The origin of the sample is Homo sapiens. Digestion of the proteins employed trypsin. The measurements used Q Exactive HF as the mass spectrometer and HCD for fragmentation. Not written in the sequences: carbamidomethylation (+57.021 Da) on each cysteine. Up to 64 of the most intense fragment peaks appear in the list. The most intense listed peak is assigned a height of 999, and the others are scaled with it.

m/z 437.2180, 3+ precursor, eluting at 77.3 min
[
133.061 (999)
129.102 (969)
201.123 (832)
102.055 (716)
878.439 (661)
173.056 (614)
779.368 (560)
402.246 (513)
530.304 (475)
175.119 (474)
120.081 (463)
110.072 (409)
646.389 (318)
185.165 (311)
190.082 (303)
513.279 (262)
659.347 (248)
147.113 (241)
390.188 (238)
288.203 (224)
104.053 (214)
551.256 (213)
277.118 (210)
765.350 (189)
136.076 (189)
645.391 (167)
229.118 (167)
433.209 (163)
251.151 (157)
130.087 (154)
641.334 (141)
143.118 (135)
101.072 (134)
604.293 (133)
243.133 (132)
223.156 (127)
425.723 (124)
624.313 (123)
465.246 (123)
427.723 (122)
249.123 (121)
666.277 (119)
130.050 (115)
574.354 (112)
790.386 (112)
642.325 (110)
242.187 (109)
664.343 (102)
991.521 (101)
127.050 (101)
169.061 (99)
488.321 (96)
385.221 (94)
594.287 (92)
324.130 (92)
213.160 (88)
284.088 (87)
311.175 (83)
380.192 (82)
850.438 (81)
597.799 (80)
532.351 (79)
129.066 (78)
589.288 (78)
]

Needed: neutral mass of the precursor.
1308.632 Da, i.e. (m/z − 1.00728) × 3.

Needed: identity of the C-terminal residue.
Asparagine, symbol N.

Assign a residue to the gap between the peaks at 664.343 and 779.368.
The difference is 115.025, which corresponds to aspartate (D), residue mass 115.027.

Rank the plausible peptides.
LGEHNIDVLEGN
Match probability: 99%

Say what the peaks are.
imm(E) (102.06), imm(H) (110.07), y1 (133.06), a2 (143.12), y2-NH3 (173.06), y2 (190.08), internal GEH (324.13), b7 2+ (390.19), b5 (551.26), b6 (664.34), b7 (779.37), a8 (850.44), b8 (878.44), b9 (991.52)

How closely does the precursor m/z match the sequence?
Computed m/z 437.2176, giving +0.9 ppm error.

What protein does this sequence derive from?
Trypsin (P00761, Sus scrofa), residues 58 to 69.

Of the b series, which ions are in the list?
b5, b6, b7, b8 and b9.